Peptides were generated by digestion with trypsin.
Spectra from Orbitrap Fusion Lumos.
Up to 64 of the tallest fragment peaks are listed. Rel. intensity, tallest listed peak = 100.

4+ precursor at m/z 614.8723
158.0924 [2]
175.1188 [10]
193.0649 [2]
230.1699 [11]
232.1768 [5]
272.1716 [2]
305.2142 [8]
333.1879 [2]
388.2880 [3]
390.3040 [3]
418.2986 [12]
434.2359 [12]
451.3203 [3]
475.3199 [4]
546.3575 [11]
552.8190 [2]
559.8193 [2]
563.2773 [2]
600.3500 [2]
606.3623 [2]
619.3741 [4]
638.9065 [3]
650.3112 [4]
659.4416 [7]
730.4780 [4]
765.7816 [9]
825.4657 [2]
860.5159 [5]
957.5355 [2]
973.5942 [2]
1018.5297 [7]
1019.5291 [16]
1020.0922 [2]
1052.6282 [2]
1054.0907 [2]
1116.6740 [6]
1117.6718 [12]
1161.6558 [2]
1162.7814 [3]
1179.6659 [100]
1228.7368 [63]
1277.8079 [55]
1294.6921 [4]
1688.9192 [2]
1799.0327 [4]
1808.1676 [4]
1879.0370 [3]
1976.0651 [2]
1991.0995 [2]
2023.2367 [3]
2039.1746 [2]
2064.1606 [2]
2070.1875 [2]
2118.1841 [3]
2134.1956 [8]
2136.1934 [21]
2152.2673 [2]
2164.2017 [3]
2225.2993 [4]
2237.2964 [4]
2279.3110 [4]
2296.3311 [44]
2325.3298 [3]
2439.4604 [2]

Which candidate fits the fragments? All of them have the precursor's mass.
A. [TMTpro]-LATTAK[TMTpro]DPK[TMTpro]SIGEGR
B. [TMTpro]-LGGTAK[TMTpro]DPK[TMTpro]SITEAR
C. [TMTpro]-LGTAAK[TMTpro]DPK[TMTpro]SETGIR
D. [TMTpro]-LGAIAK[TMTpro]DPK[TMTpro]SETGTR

D = [TMTpro]-LGAIAK[TMTpro]DPK[TMTpro]SETGTR. b and y ions matched to peaks: 5 for A, 5 for B, 5 for C and 17 for D.

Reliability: secure
Peaks accounted for: 158.0924 y1-NH3; 175.1188 y1; 305.2142 whole tag; 333.1879 y3; 390.3040 a1; 418.2986 b1; 434.2359 y4; 475.3199 b2; 546.3575 b3; 563.2773 y5; 619.3741 internal AK[TMTpro]D; 650.3112 y6; 659.4416 b4; 730.4780 b5; 1020.0922 y14++; 1161.6558 y8-H2O; 1162.7814 b6; 1179.6659 y8; 1228.7368 p++; 1277.8079 b7; 1294.6921 y9; 2023.2367 b11; 2039.1746 y14